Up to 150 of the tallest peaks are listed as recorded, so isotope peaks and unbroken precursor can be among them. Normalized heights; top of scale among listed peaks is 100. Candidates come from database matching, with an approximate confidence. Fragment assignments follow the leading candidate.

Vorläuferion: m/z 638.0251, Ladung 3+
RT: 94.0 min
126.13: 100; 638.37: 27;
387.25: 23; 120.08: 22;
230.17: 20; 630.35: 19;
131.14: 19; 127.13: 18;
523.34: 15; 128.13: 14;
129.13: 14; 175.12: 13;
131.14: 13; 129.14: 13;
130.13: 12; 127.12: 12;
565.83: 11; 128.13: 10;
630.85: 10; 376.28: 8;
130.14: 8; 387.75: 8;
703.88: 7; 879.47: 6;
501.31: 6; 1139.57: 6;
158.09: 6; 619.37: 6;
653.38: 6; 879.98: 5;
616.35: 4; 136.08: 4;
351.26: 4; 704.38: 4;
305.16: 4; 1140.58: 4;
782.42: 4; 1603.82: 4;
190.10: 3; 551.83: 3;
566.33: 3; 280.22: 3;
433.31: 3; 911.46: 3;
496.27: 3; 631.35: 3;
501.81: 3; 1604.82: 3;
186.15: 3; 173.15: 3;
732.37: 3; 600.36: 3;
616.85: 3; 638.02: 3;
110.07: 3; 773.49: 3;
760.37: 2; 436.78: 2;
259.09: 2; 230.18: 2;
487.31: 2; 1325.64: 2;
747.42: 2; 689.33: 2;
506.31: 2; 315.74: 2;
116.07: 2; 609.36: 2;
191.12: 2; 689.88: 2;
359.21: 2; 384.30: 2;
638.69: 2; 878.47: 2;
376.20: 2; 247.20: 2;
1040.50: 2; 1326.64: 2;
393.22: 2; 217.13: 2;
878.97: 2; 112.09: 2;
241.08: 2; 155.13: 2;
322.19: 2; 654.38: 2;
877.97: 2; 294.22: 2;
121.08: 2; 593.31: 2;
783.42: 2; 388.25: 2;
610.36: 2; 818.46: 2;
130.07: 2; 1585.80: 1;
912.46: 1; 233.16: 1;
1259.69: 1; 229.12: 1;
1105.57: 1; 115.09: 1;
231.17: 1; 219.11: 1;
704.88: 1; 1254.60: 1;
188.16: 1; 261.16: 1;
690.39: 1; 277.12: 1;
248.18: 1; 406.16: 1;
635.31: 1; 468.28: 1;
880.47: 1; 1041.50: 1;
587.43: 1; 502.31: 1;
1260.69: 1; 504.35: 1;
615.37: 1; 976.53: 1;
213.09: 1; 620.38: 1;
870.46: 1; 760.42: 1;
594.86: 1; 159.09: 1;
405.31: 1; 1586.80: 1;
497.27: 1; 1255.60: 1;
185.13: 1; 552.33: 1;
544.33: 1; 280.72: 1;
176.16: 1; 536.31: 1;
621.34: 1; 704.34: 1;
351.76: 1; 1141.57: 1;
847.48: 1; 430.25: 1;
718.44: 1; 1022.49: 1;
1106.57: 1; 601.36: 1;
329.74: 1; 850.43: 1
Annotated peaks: 175.12 y1 +R | 322.19 y2 +F | 393.22 y3 +A | 506.31 y4 +L | 653.38 y5 +F | 782.42 y6 +E | 911.46 y7 +E | 1040.50 y8 +E | 1139.57 y9 +V | 1254.60 y10 +D | 1325.64 y11 +A | 587.43 b1 +[+229.1629]-K[+229.1629] | 294.22 b1²⁺ | 329.74 b2²⁺ +A | 773.49 b3 +D | 387.25 b3²⁺ | 436.78 b4²⁺ +V | 501.31 b5²⁺ +E | 565.83 b6²⁺ +E | 1259.69 b7 +E | 630.35 b7²⁺ | 703.88 b8²⁺ +F | 760.42 b9²⁺ +L | 158.09 y1-NH3 | 305.16 y2-NH3 | 376.20 y3-NH3 | 1022.49 y8-H2O | 621.34 b7-H2O²⁺ | 638.02 p³⁺ | 185.13 LA internal | 191.12 AF-CO internal | 219.11 AF internal | 229.12 VE internal | 233.16 FL-CO internal | 241.08 EE-H2O internal | 259.09 EE internal | 261.16 FL internal | 277.12 EF internal | 406.16 EEF internal | 112.09 imm R-NH3 | 120.08 imm F | 230.17 intact tag | 126.13 tag reporter | 127.12 tag reporter | 127.13 tag reporter | 128.13 tag reporter | 128.13 tag reporter | 129.13 tag reporter | 129.14 tag reporter | 130.13 tag reporter | 130.14 tag reporter | 131.14 tag reporter | 131.14 tag reporter | 121.08 imm F iso1 | 231.17 intact tag iso1 | 387.75 b3²⁺ iso1 | 388.25 b3²⁺ iso2 | 501.81 b5²⁺ iso1 | 502.31 b5²⁺ iso2 | 566.33 b6²⁺ iso1 | 630.85 b7²⁺ iso1 | 631.35 b7²⁺ iso2 | 654.38 y5 iso1 | 704.38 b8²⁺ iso1 | 704.88 b8²⁺ iso2 | 783.42 y6 iso1 | 912.46 y7 iso1 | 1041.50 y8 iso1 | 1140.58 y9 iso1 | 1141.57 y9 iso2 | 1255.60 y10 iso1 | 1260.69 b7 iso1 | 1326.64 y11 iso1
Best candidate: [+229.1629]-K[+229.1629]ADVEEEFLAFR
Probability: 99%
Formula: C82[13C]8H140N18[15N]2O25 | Theoretical neutral mass: 1911.0508 Da | Precursor mass error: +1.4 ppm | Intensity explained: 71% | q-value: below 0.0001 | Neutral mass: 1911.053 Da

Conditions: The biological source of the sample is Homo sapiens. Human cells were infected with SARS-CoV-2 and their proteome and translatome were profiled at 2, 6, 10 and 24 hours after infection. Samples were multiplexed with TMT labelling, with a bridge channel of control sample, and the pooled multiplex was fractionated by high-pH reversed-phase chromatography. Sample details: run type: fraction series; material: cells; fraction: 4. Digestion enzyme: trypsin. These are HCD spectra acquired on Q Exactive HF.